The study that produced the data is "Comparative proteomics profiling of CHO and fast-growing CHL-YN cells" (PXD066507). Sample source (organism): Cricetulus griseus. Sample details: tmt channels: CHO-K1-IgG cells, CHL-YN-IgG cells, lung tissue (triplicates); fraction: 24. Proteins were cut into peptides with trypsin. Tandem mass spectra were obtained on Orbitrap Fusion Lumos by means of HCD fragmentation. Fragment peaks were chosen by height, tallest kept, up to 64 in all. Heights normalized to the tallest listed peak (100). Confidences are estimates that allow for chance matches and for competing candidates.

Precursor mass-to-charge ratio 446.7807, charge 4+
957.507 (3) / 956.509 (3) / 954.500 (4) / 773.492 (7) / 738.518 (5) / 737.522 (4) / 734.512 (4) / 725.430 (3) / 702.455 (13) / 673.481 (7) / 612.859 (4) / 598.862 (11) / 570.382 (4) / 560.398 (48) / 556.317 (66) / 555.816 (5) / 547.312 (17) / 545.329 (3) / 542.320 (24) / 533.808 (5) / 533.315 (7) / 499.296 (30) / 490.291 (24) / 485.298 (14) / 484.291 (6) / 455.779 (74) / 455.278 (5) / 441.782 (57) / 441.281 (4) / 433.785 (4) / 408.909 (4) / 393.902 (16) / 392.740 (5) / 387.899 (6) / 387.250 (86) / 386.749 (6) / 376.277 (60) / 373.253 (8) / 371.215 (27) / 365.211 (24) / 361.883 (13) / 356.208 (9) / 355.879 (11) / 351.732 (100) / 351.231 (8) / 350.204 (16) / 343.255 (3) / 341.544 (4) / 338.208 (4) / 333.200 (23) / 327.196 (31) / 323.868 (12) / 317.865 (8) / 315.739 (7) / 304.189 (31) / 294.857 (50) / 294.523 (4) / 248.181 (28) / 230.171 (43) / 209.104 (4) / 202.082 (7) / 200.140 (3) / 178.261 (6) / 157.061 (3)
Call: [TMT6plex]-K[TMT6plex]DAHSNLLAK[TMT6plex]
Confidence in the match: 99%
Theoretical neutral mass: 1783.0925 Da
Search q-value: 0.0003
Neutral mass: 1783.094 Da
Residues whose order the peaks leave open: K1-D2, L8-A9
Marked peaks:
351.732 b2²⁺
387.250 b3²⁺
455.779 b4²⁺
556.317 b6²⁺
376.277 y1
560.398 y3
230.171 whole tag
304.189 b4³⁺
499.296 b5²⁺
371.215 b6³⁺
490.291 b5-H2O²⁺
333.200 b5³⁺
547.312 b6-H2O²⁺
702.455 b2
533.315 y8-NH3²⁺
773.492 b3
673.481 y4
202.082 internal-SN
209.104 internal-AH
612.859 b7²⁺
408.909 b7³⁺